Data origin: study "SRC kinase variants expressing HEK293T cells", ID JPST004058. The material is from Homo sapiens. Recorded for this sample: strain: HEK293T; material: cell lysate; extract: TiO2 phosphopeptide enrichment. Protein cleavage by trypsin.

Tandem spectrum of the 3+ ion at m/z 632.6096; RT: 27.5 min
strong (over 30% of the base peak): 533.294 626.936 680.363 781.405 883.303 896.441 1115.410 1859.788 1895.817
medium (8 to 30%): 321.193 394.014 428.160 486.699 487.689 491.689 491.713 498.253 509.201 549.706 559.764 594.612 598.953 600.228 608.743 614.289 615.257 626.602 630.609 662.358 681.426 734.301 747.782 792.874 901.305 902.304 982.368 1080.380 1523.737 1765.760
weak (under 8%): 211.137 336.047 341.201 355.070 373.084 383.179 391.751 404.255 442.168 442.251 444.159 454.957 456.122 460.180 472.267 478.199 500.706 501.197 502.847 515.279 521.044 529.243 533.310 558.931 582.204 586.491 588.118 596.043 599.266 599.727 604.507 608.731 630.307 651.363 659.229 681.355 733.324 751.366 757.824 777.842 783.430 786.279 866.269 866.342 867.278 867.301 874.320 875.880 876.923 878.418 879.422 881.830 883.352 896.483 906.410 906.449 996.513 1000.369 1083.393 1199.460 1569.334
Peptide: EY[+79.9663]ERENVDTFEASVK (very strong, 99%)
PTMs: phosphorylation on Y2
Formula: C78H119N20O33P
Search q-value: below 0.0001
Taxon: Homo sapiens
Measured neutral mass: 1894.807 Da
Order not fixed by the main ion series: E1-Y2, E3-N6, A12-K15
Matched peaks: b2-18 (355.070), b2 (373.084), y4 (404.255), b7-18^2 (491.689), y9^2 (498.253), y5-18 (515.279), y5 (533.294), b9-18^2 (599.727), b9-17^2 (600.228), b9^2 (608.731), parent-18^3 (626.602), parent-17^3 (626.936), y6-18 (662.358), y6 (680.363), y7 (781.405), b14-18^2 (866.342), y8-18 (878.418), y8-17 (879.422), b6-18 (883.303), y8 (896.441), b6 (901.305), b7-18 (982.368), b7 (1000.369), b8 (1115.410), y13 (1523.737), parent (1895.817)